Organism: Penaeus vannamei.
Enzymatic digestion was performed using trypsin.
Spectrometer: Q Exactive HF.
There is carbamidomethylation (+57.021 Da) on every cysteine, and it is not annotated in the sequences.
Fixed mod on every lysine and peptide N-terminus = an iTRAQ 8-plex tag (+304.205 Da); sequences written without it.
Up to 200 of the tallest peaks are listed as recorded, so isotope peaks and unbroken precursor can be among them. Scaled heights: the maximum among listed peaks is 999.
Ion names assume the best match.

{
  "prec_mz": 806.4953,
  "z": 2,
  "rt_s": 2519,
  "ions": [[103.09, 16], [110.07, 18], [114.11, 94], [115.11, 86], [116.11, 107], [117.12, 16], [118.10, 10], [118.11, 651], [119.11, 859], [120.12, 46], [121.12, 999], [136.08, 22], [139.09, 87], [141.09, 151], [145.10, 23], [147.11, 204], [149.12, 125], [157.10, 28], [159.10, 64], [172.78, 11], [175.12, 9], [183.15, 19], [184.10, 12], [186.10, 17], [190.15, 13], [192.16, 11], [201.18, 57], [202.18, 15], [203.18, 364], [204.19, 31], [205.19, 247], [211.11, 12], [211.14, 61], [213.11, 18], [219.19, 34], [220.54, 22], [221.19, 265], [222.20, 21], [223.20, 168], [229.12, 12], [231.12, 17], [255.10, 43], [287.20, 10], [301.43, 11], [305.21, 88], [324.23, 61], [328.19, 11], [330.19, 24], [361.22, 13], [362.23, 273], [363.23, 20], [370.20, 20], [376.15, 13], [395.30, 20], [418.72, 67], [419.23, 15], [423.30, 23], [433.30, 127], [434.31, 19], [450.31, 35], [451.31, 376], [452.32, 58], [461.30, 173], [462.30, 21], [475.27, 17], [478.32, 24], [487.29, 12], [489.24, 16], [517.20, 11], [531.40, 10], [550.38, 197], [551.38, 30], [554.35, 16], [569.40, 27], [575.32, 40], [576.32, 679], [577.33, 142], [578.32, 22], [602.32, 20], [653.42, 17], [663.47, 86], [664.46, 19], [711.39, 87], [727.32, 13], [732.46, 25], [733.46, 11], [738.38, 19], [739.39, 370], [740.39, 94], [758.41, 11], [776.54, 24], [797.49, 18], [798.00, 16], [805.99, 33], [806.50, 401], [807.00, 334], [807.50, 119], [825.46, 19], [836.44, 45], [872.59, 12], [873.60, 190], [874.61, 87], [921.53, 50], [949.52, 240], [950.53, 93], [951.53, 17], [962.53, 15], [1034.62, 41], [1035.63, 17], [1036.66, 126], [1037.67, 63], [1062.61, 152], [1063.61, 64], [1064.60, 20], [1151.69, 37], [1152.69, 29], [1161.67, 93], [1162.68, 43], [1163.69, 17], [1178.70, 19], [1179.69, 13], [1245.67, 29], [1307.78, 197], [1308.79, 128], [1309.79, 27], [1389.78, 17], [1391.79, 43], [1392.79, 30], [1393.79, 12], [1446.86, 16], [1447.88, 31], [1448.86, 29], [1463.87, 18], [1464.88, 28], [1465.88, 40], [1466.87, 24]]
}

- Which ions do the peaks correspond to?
  114.11: reporter; 115.11: reporter; 116.11: reporter; 117.12: reporter; 118.10: reporter; 118.11: reporter; 119.11: reporter; 120.12: reporter; 121.12: reporter; 136.08: imm(Y); 183.15: internal-PL-28; 211.14: internal-PL; 324.23: internal-PLI; 362.23: b1; 363.23: b1 isotope; 376.15: internal-DYP; 433.30: a2; 434.31: a2 isotope; 451.31: y1; 452.32: y1 isotope; 461.30: b2; 462.30: b2 isotope; 487.29: internal-YPLI; 550.38: y2; 551.38: y2 isotope; 576.32: b3; 577.33: b3 isotope; 578.32: b3 2nd isotope; 663.47: y3; 664.46: y3 isotope; 711.39: a4; 739.39: b4; 740.39: b4 isotope; 776.54: y4; 797.49: precursor-18^2; 806.50: precursor^2; 807.00: precursor^2 isotope; 807.50: precursor^2 2nd isotope; 836.44: b5; 873.60: y5; 874.61: y5 isotope; 921.53: a6; 949.52: b6; 950.53: b6 isotope; 951.53: b6 2nd isotope; 1036.66: y6; 1037.67: y6 isotope; 1062.61: b7; 1063.61: b7 isotope; 1151.69: y7; 1152.69: y7 isotope; 1161.67: b8; 1162.68: b8 isotope; 1163.69: b8 2nd isotope

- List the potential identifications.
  {"GVDYPLIVK": "confident"}

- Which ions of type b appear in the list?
  b1, b2, b3, b4, b5, b6, b7 and b8.

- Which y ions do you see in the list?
  y1, y2, y3, y4, y5, y6 and y7.

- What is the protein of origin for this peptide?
  RNA-directed DNA polymerase (C7M84_000821, A0A423TVE1), residues 1472 to 1480; number of other genes with the same peptide: 1.